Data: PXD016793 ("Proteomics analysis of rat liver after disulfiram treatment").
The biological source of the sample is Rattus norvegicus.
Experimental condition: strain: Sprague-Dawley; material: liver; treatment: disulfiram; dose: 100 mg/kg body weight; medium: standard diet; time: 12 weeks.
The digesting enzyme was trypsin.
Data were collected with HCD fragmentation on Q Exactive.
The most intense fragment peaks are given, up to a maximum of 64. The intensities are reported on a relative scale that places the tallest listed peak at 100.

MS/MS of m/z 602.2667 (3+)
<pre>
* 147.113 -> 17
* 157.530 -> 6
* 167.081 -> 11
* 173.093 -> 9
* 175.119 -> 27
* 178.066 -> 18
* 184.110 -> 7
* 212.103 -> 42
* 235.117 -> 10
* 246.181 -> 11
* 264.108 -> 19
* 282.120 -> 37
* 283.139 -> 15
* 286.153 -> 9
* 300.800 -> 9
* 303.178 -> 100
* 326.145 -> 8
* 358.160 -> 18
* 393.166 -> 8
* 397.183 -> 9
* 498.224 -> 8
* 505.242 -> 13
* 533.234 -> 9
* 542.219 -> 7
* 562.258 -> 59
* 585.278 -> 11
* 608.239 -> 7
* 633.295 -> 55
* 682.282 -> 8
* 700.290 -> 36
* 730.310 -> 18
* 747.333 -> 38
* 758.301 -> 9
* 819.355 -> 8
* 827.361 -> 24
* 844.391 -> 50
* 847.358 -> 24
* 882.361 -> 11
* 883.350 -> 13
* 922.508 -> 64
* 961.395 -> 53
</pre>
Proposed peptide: ATSHTSDFNPNAGSDQR
Probability correct: 99%
PTMs: none
Molecular formula: C72H109N25O30
Theoretical neutral mass: 1803.7772 Da
Share of listed intensity explained: 65%
Backbone bonds with an ion: 10 of 16
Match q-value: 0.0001
Stretches of unproven order: A1-T2, S3-H4, T5-D7, G13-D15
Fragment matches: 173.093 (b2), 175.119 (y1), 184.110 (int(NP-CO)), 212.103 (int(NP)), 283.139 (int(PNA)), 286.153 (y2-NH3), 303.178 (y2), 326.145 (int(TSH)), 397.183 (b4), 542.219 (int(PNAGSD)), 562.258 (y5), 633.295 (y6), 682.282 (b7-H2O), 700.290 (b7), 730.310 (y7-NH3), 747.333 (y7), 827.361 (y8-NH3), 844.391 (y8), 847.358 (b8), 961.395 (b9)